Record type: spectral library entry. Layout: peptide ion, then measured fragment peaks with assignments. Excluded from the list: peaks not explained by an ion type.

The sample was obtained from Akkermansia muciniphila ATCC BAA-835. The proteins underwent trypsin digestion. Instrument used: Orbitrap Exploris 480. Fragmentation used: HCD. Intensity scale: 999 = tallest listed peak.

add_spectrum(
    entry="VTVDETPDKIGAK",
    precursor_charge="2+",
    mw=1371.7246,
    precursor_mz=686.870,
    mz=[129.102, 147.113, 173.128, 183.113, 201.123, 215.103, 245.077, 275.172, 282.181, 316.151, 341.182, 344.145, 346.122, 388.254, 415.217, 442.225, 445.196, 516.351, 526.252, 537.276, 544.255, 577.807, 582.323, 586.812, 614.351, 628.326, 637.340, 677.864, 728.428, 829.475, 940.507, 958.527, 1055.534, 1073.548, 1098.566, 1154.613, 1172.614, 1273.664],
    rel=[139, 138, 486, 262, 451, 58, 67, 158, 269, 86, 144, 83, 96, 65, 115, 59, 101, 119, 57, 250, 45, 82, 94, 580, 94, 116, 417, 268, 861, 533, 84, 332, 102, 999, 87, 60, 456, 91],
    annotation=["y1-H2O+", "y1+", "a2+", "b2-H2O+", "b2+", "internal VD", "internal DE", "y3+", "b3-H2O+", "internal TVD", "internal PDK", "internal VDE", "internal DET", "y4+", "b4+", "internal TPDK", "internal TVDE", "y5+", "b5-H2O+", "y10++", "b5+", "y11-H2O++", "internal PDKIGA", "y11++", "y6-NH3+", "y12-H2O++", "y12++", "p-H2O++", "y7+", "y8+", "y9-H2O+", "y9+", "y10-H2O+", "y10+", "b10+", "y11-H2O+", "y11+", "y12+"]
)
Match confidence: high, 99%

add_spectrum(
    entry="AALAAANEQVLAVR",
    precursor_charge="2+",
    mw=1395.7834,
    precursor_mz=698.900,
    mz=[115.086, 143.081, 157.133, 175.119, 185.128, 214.119, 244.092, 256.165, 274.187, 299.208, 327.203, 328.202, 345.224, 370.245, 398.240, 441.286, 458.308, 469.275, 557.377, 566.294, 668.413, 685.436, 712.367, 796.467, 814.478, 910.515, 911.497, 922.467, 928.521, 939.489, 981.552, 982.535, 999.558, 1052.578, 1053.572, 1070.594, 1124.601, 1141.631, 1254.722],
    rel=[92, 175, 94, 215, 129, 99, 19, 615, 80, 111, 316, 43, 215, 113, 187, 30, 224, 57, 147, 18, 21, 307, 24, 44, 293, 25, 52, 20, 749, 58, 21, 80, 973, 18, 78, 999, 56, 581, 58],
    annotation=["a2+", "b2+", "internal AL-CO", "y1+", "internal AL", "internal AAA", "internal NE", "b3+", "y2+", "a4+", "b4+", "y3-NH3+", "y3+", "a5+", "b5+", "y4-NH3+", "y4+", "b6+", "y5+", "b7-NH3+", "y6-NH3+", "y6+", "b8+", "y7-H2O+", "y7+", "y8-H2O+", "y8-NH3+", "b10-NH3+", "y8+", "b10+", "y9-H2O+", "y9-NH3+", "y9+", "b11+", "y10-NH3+", "y10+", "y11-NH3+", "y11+", "y12+"]
)
Match confidence: high, 99%

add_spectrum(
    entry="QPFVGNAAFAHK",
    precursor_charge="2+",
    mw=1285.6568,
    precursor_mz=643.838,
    mz=[101.071, 110.071, 120.081, 129.102, 130.087, 147.113, 208.109, 284.171, 529.278, 573.312, 634.828, 635.332, 815.416, 914.476, 985.484, 986.496, 1061.557],
    rel=[68, 662, 366, 999, 109, 190, 76, 83, 126, 77, 223, 280, 263, 91, 104, 106, 69],
    annotation=["a1+", "imm(H)", "imm(F)", "y1-H2O+", "y1-NH3+", "y1+", "b2-H2O+", "y2+", "b5+", "y5+", "p-H2O++", "p-NH3++", "y8+", "y9+", "b10-H2O+", "b10-H2O+ 13C", "y10+"]
)
Match confidence: high, 99%